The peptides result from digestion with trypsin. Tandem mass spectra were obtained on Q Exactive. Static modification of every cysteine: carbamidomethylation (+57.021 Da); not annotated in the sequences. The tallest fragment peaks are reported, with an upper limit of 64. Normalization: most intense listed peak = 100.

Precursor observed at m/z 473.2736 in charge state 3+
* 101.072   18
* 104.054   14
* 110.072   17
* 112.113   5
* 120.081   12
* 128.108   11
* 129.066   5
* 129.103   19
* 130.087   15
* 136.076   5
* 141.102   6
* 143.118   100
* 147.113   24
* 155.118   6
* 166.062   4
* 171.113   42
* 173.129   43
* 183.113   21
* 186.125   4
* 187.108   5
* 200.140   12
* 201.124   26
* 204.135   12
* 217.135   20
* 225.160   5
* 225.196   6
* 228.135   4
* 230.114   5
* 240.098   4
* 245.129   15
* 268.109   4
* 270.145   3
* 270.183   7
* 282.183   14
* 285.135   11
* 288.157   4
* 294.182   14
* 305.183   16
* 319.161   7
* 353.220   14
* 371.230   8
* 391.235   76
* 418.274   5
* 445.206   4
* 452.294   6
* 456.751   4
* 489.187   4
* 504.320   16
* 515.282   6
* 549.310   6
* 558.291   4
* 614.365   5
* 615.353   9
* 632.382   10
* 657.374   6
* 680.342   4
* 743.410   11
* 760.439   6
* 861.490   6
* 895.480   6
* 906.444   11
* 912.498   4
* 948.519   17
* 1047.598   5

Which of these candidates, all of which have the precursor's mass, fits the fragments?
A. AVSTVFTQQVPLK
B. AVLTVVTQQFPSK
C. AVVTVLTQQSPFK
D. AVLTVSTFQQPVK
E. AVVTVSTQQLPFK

Option E.

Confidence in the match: almost certain
Peak identities:
- y_1 +K, 147.113
- y_2 +F, 294.182
- y_3 +P, 391.235
- y_4 +L, 504.320
- y_5 +Q, 632.382
- y_6 +Q, 760.439
- y_7 +T, 861.490
- y_8 +S, 948.519
- b_2 +AV, 171.113
- b_3 +V, 270.183
- b_4 +T, 371.230
- y_1-H2O, 129.103
- y_1-NH3, 130.087
- y_5-NH3, 615.353
- y_6-NH3, 743.410
- b_4-H2O, 353.220
- b_5-H2O, 452.294
- a_2, 143.118
- internal-VT-CO, 173.129
- internal-VT-H2O, 183.113
- internal-VS, 187.108
- internal-VT, 201.124
- internal-PF-CO, 217.135
- internal-TQ, 230.114
- internal-PF, 245.129
- internal-TVS-H2O, 270.145
- internal-TVS, 288.157
- internal-STQQ, 445.206
- imm Q, 101.072
- imm F, 120.081